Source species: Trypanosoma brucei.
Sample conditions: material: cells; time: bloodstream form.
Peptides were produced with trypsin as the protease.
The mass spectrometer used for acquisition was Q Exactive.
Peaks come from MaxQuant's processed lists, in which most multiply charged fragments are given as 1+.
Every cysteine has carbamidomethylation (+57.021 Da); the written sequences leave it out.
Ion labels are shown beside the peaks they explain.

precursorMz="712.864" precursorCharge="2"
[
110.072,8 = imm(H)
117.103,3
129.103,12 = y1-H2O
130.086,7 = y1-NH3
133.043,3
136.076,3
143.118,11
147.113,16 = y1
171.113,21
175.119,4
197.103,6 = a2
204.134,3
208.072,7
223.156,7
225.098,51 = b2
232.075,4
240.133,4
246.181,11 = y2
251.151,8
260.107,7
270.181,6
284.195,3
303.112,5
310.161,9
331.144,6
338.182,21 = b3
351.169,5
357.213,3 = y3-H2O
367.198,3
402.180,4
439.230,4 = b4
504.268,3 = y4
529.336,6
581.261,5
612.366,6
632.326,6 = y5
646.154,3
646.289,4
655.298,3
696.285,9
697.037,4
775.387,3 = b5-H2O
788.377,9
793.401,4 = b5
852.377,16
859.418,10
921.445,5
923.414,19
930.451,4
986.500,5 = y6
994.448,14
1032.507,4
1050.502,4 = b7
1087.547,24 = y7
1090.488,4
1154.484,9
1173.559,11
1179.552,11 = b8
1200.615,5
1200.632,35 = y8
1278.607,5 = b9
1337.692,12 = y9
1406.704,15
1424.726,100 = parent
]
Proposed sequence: SHLTK[Biotin]QEEVK
Confidence: fairly high, 90%
Could also be: none
Mods: biotinylation on K5; Calculated mass: 1423.7129 Da; Share of listed intensity explained: 55%; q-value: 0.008; From protein: 73 kDa paraflagellar rod protein (PFRC, Q26789)